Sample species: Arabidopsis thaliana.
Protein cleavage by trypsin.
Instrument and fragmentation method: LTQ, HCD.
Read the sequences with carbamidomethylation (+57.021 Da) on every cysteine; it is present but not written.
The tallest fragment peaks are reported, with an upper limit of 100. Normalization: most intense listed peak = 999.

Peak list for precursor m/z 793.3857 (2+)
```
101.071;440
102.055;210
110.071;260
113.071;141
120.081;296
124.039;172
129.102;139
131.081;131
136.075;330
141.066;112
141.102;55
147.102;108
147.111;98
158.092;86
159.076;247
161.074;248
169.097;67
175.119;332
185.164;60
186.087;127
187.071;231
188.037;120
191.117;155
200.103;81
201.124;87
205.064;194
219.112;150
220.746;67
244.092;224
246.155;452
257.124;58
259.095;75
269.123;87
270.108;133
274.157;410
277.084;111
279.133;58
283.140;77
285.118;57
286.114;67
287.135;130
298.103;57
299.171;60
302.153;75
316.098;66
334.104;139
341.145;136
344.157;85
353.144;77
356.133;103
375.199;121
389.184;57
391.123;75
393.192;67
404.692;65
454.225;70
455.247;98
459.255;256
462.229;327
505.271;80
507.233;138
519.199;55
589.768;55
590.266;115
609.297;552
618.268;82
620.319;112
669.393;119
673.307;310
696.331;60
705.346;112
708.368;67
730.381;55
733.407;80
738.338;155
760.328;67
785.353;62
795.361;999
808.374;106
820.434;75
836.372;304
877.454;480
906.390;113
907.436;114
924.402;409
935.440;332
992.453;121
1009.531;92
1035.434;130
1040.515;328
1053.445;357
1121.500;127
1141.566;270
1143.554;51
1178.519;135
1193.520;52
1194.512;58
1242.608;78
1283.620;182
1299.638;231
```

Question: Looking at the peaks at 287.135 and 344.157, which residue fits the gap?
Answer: Delta = 57.022; match: glycine (G) (residue mass 57.021).

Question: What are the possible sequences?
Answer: {"SAQGTTYGSLLNSMR": "99%"}

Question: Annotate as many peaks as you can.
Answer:
101.07,imm(Q)
131.08,a(2)
136.08,imm(Y)
141.07,b(2)-H2O
158.09,y(1)-NH3
159.08,b(2)
175.12,y(1)
257.12,internal AQG
269.12,b(3)-H2O
270.11,b(3)-NH3
287.14,b(3)
344.16,b(4)
393.19,y(3)
507.23,y(4)
620.32,y(5)
705.35,y(13)-H2O 2+
733.41,y(6)
820.43,y(7)
877.45,y(8)
1040.52,y(9)
1141.57,y(10)
1242.61,y(11)
1299.64,y(12)

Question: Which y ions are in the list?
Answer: y1, y3, y4, y5, y6, y7, y8, y9, y10, y11 and y12.

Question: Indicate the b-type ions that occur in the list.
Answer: b2, b3 and b4.